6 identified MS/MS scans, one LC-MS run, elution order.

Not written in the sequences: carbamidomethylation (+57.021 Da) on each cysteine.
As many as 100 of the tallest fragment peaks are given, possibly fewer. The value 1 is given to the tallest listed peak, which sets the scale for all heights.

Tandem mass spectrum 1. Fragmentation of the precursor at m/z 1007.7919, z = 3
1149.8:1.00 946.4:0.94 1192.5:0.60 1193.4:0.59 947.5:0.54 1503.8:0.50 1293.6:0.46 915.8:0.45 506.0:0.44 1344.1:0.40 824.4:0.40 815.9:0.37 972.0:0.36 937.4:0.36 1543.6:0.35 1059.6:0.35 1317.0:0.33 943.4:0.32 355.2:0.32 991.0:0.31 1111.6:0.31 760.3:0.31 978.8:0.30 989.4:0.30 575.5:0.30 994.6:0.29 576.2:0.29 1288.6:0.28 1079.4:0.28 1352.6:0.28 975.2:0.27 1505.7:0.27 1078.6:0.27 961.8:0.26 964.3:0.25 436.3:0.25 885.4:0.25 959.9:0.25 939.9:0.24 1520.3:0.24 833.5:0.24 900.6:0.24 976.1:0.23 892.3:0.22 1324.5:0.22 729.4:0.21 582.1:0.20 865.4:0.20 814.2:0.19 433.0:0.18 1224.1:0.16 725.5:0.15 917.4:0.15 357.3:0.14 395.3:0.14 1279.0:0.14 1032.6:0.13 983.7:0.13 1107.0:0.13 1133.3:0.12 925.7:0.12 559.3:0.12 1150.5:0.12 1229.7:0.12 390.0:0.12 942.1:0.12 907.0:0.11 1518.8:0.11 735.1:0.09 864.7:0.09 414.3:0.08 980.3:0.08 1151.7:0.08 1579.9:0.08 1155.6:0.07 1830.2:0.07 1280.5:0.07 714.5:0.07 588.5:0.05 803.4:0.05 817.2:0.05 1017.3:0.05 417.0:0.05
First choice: ADYRPGTDTTAPQEPQTPSQGM[Oxidation]TGQAGSR, 90%
Marked peaks: [(1192.5, "y_12"), (1293.6, "y_13"), (1518.8, "y_15"), (760.3, "y_15(2+)"), (824.4, "y_16(2+)"), (937.4, "y_18(2+)"), (1078.6, "b_10"), (1149.8, "b_11"), (1503.8, "b_14"), (865.4, "b_16(2+)"), (915.8, "b_17(2+)"), (964.3, "b_18(2+)"), (1224.1, "b_23(2+)"), (1317.0, "b_25(2+)"), (1352.6, "b_26(2+)"), (1229.7, "b_12-17"), (575.5, "y_6 or b_11(2+)")]

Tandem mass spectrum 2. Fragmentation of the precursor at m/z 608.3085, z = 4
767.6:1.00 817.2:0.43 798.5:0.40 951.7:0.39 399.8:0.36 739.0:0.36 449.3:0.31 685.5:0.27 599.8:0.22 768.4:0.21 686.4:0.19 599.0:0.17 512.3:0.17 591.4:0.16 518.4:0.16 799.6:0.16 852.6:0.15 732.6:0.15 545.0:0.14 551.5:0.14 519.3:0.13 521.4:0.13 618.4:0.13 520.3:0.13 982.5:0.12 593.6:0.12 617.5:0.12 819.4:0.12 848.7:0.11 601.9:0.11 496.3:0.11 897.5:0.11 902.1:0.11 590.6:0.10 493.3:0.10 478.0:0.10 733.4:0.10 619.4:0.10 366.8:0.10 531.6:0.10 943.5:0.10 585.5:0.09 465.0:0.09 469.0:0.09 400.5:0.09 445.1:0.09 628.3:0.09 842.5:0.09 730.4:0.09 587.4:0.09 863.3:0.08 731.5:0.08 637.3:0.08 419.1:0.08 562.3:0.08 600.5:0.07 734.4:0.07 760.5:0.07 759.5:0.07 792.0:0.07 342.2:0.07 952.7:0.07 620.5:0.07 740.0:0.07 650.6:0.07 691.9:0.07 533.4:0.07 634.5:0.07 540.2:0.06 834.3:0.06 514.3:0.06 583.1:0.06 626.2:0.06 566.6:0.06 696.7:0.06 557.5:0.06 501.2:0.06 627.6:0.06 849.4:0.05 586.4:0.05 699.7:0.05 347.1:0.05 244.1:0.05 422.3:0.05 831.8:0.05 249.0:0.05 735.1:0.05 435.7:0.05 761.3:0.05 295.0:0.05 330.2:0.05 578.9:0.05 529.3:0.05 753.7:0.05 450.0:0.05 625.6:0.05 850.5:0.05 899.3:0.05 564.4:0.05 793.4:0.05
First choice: RSAELAGIVGPYEGYAANTEPHK, 90%
Marked peaks: [(739.0, "y_13(2+)"), (767.6, "y_14(2+)"), (817.2, "y_15(2+)"), (601.9, "y_17(3+)"), (244.1, "b_2"), (628.3, "b_6"), (685.5, "b_7"), (798.5, "b_8"), (399.8, "b_8(2+)"), (897.5, "b_9"), (449.3, "b_9(2+)"), (478.0, "b_10(2+)"), (849.4, "y_8-18"), (599.0, "b_12-18(2+)"), (493.3, "y_4-17 or y_13(3+)"), (799.6, "b_8 13C")]

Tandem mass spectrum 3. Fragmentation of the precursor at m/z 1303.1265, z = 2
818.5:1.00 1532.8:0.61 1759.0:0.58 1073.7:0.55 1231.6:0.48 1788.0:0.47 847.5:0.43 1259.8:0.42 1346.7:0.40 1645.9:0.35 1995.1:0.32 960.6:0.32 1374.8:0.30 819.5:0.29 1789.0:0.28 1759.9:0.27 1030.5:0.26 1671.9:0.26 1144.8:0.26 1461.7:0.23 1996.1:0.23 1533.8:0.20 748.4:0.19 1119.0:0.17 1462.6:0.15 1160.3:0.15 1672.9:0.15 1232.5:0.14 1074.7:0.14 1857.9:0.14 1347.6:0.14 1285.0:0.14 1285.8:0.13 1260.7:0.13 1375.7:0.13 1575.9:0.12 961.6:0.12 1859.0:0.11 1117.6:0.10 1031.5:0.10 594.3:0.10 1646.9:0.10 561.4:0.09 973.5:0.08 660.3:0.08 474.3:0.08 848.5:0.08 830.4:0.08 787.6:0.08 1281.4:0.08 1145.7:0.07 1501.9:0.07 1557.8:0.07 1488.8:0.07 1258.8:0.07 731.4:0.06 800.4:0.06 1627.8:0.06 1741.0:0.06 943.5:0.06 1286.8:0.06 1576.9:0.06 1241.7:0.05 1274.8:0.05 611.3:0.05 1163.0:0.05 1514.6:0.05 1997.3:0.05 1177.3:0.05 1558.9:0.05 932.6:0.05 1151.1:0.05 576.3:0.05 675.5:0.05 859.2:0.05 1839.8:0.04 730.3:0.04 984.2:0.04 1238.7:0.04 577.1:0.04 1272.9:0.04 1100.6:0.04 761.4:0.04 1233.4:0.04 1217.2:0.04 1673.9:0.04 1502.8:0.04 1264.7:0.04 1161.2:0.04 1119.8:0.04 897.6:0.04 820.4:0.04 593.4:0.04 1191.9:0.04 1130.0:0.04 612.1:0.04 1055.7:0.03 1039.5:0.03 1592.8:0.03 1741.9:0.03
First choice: TANPQVHVLIADDNSPDGTGEIADR, 99%
Marked peaks: [(474.3, "y_4"), (660.3, "y_6"), (761.4, "y_7"), (818.5, "y_8"), (1030.5, "y_10"), (1117.6, "y_11"), (1231.6, "y_12"), (1346.7, "y_13"), (1461.7, "y_14"), (1532.8, "y_15"), (1645.9, "y_16"), (1759.0, "y_17"), (1857.9, "y_18"), (1995.1, "y_19"), (1160.3, "y_22(2+)"), (1217.2, "y_23(2+)"), (611.3, "b_6"), (748.4, "b_7"), (847.5, "b_8"), (960.6, "b_9"), (1073.7, "b_10"), (1144.8, "b_11"), (1259.8, "b_12"), (1374.8, "b_13"), (1488.8, "b_14"), (1575.9, "b_15"), (1672.9, "b_16"), (1788.0, "b_17"), (973.5, "b_19(2+)"), (800.4, "y_8-18"), (1100.6, "y_11-17"), (1627.8, "y_16-18"), (1741.0, "y_17-18"), (593.4, "b_6-18"), (594.3, "b_6-17"), (830.4, "b_8-17"), (943.5, "b_9-17"), (1055.7, "b_10-18"), (1241.7, "b_12-18"), (1557.8, "b_15-18"), (932.6, "a_9"), (848.5, "b_8 13C"), (961.6, "b_9 13C"), (1031.5, "y_10 13C"), (1074.7, "b_10 13C"), (1145.7, "b_11 13C"), (1232.5, "y_12 13C"), (1260.7, "b_12 13C"), (1347.6, "y_13 13C"), (1375.7, "b_13 13C"), (1462.6, "y_14 13C"), (1533.8, "y_15 13C"), (1576.9, "b_15 13C"), (1646.9, "y_16 13C"), (1673.9, "b_16 13C"), (1759.9, "y_17 13C"), (1789.0, "b_17 13C"), (1859.0, "y_18 13C"), (1996.1, "y_19 13C")]

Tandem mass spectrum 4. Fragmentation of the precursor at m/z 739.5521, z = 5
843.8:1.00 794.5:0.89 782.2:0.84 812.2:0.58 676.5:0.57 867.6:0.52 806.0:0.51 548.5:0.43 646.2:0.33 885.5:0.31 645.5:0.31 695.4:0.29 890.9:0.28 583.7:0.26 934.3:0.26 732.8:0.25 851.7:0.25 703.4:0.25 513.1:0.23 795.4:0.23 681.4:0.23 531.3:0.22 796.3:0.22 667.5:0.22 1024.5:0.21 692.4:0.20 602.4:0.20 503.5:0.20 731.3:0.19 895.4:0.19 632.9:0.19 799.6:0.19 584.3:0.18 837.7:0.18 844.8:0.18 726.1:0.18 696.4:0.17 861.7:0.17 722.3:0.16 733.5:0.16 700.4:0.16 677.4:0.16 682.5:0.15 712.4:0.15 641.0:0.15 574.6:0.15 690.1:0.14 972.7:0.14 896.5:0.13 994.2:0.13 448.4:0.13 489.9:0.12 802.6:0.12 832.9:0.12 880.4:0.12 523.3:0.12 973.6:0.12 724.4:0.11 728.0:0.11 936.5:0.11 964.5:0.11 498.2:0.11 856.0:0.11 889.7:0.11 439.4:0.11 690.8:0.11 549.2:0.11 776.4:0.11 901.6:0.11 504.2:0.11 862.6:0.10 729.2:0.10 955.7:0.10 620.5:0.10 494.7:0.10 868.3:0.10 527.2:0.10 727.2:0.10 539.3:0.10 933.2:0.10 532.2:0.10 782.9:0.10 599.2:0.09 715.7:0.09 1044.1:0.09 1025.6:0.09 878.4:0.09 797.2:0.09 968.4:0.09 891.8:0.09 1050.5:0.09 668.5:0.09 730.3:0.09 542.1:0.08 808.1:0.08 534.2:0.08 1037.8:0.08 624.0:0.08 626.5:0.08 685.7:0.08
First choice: VHLDDDVTEAANAFEGQSFGPGHHPLRDPHNWK, 99%
Marked peaks: [(584.3, "y_4"), (681.4, "y_5"), (782.2, "y_20(3+)"), (843.8, "y_22(3+)"), (695.4, "b_6"), (794.5, "b_7"), (895.4, "b_8"), (1024.5, "b_9"), (548.5, "b_10(2+)"), (676.5, "b_13(2+)"), (696.4, "b_6 13C"), (795.4, "b_7 13C"), (896.5, "b_8 13C"), (1025.6, "b_9 13C")]

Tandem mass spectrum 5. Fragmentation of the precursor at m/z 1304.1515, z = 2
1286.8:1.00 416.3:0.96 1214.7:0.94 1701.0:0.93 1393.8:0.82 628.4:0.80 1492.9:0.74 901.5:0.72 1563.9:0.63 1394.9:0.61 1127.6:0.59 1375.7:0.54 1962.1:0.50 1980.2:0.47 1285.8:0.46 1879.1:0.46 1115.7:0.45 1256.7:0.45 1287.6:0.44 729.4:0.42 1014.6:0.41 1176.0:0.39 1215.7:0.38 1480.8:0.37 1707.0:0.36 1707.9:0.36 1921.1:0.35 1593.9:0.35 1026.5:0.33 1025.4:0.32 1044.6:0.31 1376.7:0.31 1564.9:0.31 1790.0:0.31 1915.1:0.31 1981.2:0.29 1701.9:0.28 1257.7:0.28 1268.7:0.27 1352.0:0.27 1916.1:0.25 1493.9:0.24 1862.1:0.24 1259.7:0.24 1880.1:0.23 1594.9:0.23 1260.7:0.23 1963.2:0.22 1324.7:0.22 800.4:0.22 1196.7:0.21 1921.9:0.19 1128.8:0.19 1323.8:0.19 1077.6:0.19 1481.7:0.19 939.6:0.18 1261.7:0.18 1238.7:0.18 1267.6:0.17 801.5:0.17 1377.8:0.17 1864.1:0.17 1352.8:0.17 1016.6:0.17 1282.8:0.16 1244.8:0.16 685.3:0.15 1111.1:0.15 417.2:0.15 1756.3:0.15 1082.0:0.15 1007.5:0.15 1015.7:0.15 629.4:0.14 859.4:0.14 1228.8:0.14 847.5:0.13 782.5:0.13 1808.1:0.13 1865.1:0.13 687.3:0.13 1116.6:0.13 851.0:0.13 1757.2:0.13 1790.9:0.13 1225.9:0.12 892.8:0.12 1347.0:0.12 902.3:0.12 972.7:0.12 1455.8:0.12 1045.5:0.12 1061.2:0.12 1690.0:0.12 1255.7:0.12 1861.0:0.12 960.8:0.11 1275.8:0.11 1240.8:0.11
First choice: WASTLQGYHAVHELLTATPDSPGR, 99%
Marked peaks: [(416.3, "y_4"), (628.4, "y_6"), (729.4, "y_7"), (800.4, "y_8"), (901.5, "y_9"), (1014.6, "y_10"), (1127.6, "y_11"), (1256.7, "y_12"), (1393.8, "y_13"), (1492.9, "y_14"), (1563.9, "y_15"), (1701.0, "y_16"), (851.0, "y_16(2+)"), (1864.1, "y_17"), (1921.1, "y_18"), (1176.0, "y_22(2+)"), (687.3, "b_6"), (1044.6, "b_9"), (1115.7, "b_10"), (1214.7, "b_11"), (1480.8, "b_13"), (1593.9, "b_14"), (1707.0, "b_15"), (1808.1, "b_16"), (1879.1, "b_17"), (1980.2, "b_18"), (1238.7, "y_12-18"), (1026.5, "b_9-18"), (1196.7, "b_11-18"), (1690.0, "b_15-17"), (1790.0, "b_16-18"), (1861.0, "b_17-18"), (1862.1, "b_17-17"), (1962.1, "b_18-18"), (1016.6, "a_9"), (782.5, "y_8-18 or y_15(2+)"), (417.2, "y_4 13C"), (629.4, "y_6 13C"), (1015.7, "y_10 13C"), (1045.5, "b_9 13C"), (1116.6, "b_10 13C"), (1128.8, "y_11 13C"), (1215.7, "b_11 13C"), (1257.7, "y_12 13C"), (1394.9, "y_13 13C"), (1481.7, "b_13 13C"), (1493.9, "y_14 13C"), (1564.9, "y_15 13C"), (1594.9, "b_14 13C"), (1701.9, "y_16 13C"), (1707.9, "b_15 13C"), (1865.1, "y_17 13C"), (1880.1, "b_17 13C"), (1921.9, "y_18 13C"), (1963.2, "b_18-18 13C"), (1981.2, "b_18 13C")]

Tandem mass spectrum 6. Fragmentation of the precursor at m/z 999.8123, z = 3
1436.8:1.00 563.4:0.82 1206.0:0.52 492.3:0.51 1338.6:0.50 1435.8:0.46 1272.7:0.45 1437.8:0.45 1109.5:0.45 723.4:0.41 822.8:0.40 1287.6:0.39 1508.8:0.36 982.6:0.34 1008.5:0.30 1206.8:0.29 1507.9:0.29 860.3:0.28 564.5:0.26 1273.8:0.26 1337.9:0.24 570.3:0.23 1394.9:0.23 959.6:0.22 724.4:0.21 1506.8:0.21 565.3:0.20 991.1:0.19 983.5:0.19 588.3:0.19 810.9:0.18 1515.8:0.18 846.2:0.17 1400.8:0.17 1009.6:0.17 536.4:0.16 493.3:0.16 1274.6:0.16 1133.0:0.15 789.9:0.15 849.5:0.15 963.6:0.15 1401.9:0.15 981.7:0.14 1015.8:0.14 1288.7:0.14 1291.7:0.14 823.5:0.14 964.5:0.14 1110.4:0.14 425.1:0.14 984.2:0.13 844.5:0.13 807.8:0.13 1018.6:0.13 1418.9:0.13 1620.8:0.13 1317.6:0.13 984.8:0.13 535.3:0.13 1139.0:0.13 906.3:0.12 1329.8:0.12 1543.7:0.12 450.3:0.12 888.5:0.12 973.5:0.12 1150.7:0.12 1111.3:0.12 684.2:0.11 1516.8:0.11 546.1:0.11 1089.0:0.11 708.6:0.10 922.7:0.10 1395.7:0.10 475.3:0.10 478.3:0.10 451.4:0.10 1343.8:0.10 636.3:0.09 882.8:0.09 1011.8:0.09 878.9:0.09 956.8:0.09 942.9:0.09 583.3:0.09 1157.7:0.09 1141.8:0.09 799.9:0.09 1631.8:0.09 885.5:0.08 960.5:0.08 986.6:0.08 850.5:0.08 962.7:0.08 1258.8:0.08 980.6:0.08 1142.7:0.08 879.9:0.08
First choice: LPITYGAQDISAHDDGAYTGEVSGTMLSK, 99%
Marked peaks: [(478.3, "y_4"), (636.3, "y_6"), (723.4, "y_7"), (822.8, "y_8"), (1008.5, "y_10"), (1109.5, "y_11"), (1272.7, "y_12"), (1343.8, "y_13"), (1400.8, "y_14"), (1515.8, "y_15"), (963.6, "y_19(2+)"), (1206.0, "y_24(2+)"), (1287.6, "y_25(2+)"), (1337.9, "y_26(2+)"), (588.3, "b_5"), (844.5, "b_8"), (959.6, "b_9"), (570.3, "b_5-18"), (1141.8, "y_22(2+) or b_11-18"), (724.4, "y_7 13C"), (960.5, "b_9 13C"), (1009.6, "y_10 13C"), (1110.4, "y_11 13C"), (1273.8, "y_12 13C"), (1401.9, "y_14 13C"), (1516.8, "y_15 13C")]

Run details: Source organism: Cutibacterium granulosum DSM 20700. The proteins had been digested by trypsin. Acquired on Orbitrap Fusion Lumos with CID. Fragment tolerance: 0.5 m/z.